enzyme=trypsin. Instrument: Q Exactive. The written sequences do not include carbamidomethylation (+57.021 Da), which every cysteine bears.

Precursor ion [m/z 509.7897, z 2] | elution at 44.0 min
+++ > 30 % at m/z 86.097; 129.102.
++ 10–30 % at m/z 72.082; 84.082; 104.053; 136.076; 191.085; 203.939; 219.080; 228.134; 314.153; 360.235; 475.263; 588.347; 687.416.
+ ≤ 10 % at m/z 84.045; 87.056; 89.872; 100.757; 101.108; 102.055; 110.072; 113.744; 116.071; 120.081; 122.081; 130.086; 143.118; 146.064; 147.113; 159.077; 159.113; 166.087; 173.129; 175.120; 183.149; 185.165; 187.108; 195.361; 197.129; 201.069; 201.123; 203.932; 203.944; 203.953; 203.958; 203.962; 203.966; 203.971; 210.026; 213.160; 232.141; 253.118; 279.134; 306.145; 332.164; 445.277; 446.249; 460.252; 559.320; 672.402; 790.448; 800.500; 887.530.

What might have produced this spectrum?
MSIVIDGRK
Confidence in the match: 0.99

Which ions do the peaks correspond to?
86.097 -> imm L/I, 129.102 -> y1-H2O, 588.347 -> y5, 84.082 -> imm K-NH3, 687.416 -> y6, 104.053 -> imm M, 360.235 -> y3, 72.082 -> imm V, 314.153 -> b3-H2O, 219.080 -> b2, 475.263 -> y4, 191.085 -> a2, 185.165 -> int IV-CO, 147.113 -> y1, 332.164 -> b3, 887.530 -> y8, 173.129 -> int SI-CO, 201.069 -> b2-H2O, 800.500 -> y7, 213.160 -> int IV, 130.086 -> y1-NH3, 201.123 -> int SI, 101.108 -> imm K